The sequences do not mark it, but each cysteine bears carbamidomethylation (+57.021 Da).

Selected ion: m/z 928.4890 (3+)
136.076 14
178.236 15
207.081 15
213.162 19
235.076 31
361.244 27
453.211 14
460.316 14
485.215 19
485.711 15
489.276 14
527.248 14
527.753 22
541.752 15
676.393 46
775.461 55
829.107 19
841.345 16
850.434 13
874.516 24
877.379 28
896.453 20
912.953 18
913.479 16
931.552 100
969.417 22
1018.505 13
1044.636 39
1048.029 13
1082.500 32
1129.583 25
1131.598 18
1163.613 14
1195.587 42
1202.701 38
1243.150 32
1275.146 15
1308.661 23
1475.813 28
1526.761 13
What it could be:
#1 M[Oxidation]SSGPDIHQIILGSEGTLGVVSEVTIK 99%
PTMs: oxidation on M1 | Precursor error: +1.0 ppm | Intensity explained: 59% | Cleavages seen: 13 of 26 | Protein's organism: Caenorhabditis elegans | Order not fixed by the main ion series: M1-S2, S3-H8, G13-E15, G16-T17, G19-V20, S22-E23, T25-K27
Ion assignments: 931.552 -> y9; 775.461 -> y7; 676.393 -> y6; 1195.587 -> b11; 1044.636 -> y10; 1202.701 -> y12; 1082.500 -> b10; 235.076 -> b2; 1475.813 -> y15; 361.244 -> y3; 1308.661 -> b12; 969.417 -> b9; 485.215 -> b9²⁺; 841.345 -> b8; 207.081 -> a2; 541.752 -> b10²⁺; 460.316 -> y4; 1018.505 -> b10-CH4SO

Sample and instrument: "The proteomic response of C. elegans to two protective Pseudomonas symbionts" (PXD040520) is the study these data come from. The specimen is from Caenorhabditis elegans. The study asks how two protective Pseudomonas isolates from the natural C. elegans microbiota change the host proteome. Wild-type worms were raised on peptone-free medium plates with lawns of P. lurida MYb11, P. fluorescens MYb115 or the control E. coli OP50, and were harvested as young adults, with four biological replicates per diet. The sample: material: whole body; genotype: wild type; treatment: Pseudomonas lurida MYb11; time: 12 h post L4 (young adult); medium: peptone-free medium plates. Proteins were cut into peptides with trypsin. Tandem mass spectra were obtained on Orbitrap Fusion Lumos by means of HCD fragmentation.